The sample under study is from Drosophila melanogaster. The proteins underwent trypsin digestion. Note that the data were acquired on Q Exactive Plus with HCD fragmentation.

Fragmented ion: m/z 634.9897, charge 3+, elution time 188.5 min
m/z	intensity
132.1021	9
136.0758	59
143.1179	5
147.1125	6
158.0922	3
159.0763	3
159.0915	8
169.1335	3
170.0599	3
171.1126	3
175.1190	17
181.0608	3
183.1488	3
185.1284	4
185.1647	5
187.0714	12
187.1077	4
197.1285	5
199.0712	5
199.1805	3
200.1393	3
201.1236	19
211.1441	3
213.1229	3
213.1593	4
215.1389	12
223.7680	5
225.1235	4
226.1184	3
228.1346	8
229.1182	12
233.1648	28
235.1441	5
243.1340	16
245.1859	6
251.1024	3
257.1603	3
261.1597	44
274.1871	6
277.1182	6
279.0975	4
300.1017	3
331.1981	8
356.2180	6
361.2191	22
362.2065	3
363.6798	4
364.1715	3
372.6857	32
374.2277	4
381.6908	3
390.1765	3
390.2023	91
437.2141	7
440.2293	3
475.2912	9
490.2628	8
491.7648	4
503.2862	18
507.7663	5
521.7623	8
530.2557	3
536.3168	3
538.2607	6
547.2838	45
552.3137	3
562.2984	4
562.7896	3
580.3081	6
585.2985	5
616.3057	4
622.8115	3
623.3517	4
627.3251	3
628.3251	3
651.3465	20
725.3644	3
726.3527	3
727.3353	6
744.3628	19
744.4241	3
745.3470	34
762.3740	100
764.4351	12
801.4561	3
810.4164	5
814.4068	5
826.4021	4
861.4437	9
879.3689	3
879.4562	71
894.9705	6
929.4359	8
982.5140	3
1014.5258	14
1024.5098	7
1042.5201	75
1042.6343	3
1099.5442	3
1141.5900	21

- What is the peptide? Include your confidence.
  1) DLLTHALDYVQSGESVR | near certain, 99%

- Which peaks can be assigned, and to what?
  136.08 -> Imm-Y | 158.09 -> y1-NH3 | 159.08 -> internal GE-CO | 175.12 -> y1 | 185.13 -> internal AL | 187.07 -> internal GE | 187.11 -> internal SV | 197.13 -> internal LT-H2O | 200.14 -> internal VQ-CO | 201.12 -> a2 | 215.14 -> internal LT | 228.13 -> internal VQ | 229.12 -> b2 | 251.10 -> internal DY-CO | 257.16 -> y2-NH3 | 274.19 -> y2 | 279.10 -> internal DY | 361.22 -> y3 | 372.69 -> y7-H2O 2+ | 381.69 -> y7 2+ | 437.21 -> internal HALD | 440.23 -> b8 2+ | 490.26 -> y4 | 521.76 -> b9 2+ | 530.26 -> y5-NH3 | 547.28 -> y5 | 552.31 -> a5 | 562.30 -> b5-H2O | 580.31 -> b5 | 616.31 -> y6-H2O | 623.35 -> a6 | 651.35 -> b6 | 744.36 -> y7-H2O | 745.35 -> y7-NH3 | 762.37 -> y7 | 764.44 -> b7 | 861.44 -> y8 | 879.46 -> b8 | 1014.53 -> a9 | 1024.51 -> y9 | 1042.52 -> b9 | 1141.59 -> b10

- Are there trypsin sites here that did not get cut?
  The peptide contains none.

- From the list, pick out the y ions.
  y1, y2, y3, y4, y5, y7, y8 and y9.